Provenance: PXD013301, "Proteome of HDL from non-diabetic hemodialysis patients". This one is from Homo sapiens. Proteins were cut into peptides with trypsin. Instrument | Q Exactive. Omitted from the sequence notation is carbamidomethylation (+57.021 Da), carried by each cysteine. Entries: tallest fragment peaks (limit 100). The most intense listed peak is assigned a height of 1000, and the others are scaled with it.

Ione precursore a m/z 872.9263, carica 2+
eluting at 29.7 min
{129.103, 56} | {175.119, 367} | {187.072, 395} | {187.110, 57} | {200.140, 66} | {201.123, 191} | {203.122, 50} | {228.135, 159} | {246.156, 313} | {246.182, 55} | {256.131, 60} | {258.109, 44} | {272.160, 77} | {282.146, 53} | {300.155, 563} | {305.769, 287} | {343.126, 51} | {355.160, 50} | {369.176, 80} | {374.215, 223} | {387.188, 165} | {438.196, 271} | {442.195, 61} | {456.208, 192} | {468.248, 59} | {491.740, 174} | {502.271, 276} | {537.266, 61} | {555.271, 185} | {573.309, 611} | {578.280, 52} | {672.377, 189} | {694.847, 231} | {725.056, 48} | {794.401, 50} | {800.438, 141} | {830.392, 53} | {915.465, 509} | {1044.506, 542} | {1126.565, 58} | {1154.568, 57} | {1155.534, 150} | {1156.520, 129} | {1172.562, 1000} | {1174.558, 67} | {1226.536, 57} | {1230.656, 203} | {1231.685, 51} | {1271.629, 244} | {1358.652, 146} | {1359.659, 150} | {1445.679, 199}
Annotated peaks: 175.12 y1, 187.07 b2, 187.11 int. SV, 200.14 int. VQ-CO, 201.12 int. LS, 228.14 int. VQ, 246.16 y2, 258.11 int. QE, 272.16 a3, 282.15 b3-H2O, 300.16 b3, 369.18 b4-H2O, 374.22 y3, 387.19 b4, 456.21 b5-H2O, 502.27 y4, 555.27 b6-H2O, 573.31 y5, 578.28 y10-NH3++, 672.38 y6, 800.44 y7, 830.39 b8, 915.47 y8, 1044.51 y9, 1154.57 y10-H2O, 1226.54 b12-NH3, 1271.63 y11, 1358.65 y12, 1359.66 y12 isotope, 1445.68 y13
Candidates:
* DALSSVQES(+27.99)QVAQQAR: 90%
Modified residues: formylation on S9 | Mass error: -0.4 ppm | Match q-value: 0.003 | Source protein: Apolipoprotein C-III (APOC3, P02656) | Protein's organism: Homo sapiens | Observed mass: 1743.838 Da